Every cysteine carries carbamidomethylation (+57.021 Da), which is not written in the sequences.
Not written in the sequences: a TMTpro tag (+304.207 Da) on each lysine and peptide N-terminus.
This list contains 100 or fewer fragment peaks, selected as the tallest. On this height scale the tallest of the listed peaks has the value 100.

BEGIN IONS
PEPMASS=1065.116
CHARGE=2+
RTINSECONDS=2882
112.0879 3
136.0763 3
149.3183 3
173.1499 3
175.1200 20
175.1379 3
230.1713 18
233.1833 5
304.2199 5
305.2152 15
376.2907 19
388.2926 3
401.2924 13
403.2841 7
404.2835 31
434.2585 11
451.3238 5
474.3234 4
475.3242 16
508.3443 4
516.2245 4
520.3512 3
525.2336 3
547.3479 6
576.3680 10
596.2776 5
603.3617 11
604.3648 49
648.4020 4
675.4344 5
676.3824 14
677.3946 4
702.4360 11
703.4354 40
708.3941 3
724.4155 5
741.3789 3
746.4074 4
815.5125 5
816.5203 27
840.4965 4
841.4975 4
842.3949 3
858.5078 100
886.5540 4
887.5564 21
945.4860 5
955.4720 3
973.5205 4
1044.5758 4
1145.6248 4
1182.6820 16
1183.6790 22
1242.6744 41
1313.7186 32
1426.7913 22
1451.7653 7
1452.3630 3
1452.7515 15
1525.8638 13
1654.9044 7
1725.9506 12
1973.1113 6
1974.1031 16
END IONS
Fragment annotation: 858.5078: y8, 604.3648: b3, 1242.6744: y12, 703.4354: b4, 1313.7186: y13, 404.2835: b1, 816.5203: b5, 1426.7913: y14, 887.5564: b6, 175.1200: y1, 376.2907: a1, 475.3242: b2, 305.2152: tag ion, 1525.8638: y15, 401.2924: y3, 1725.9506: y17, 576.3680: a3, 1654.9044: y16, 1145.6248: y11, 1044.5758: y10, 841.4975: y8-18 iso1, 840.4965: y8-18, 112.0879: imm R-17
Call: VAEVIAPTADGTAVELIR 99%
Modified residues: only the fixed ones | Monoisotopic mass: 2128.2064 Da | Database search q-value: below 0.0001 | Source protein: RIMS-binding protein 2 (Rimbp2, Q80U40) | Neutral mass: 2128.217 Da

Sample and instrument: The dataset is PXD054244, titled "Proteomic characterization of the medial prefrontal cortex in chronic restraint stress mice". Species sampled: Mus musculus. Sample details: material: medial prefrontal cortex. The enzyme used for digestion was trypsin. Data acquired on Orbitrap Fusion Lumos.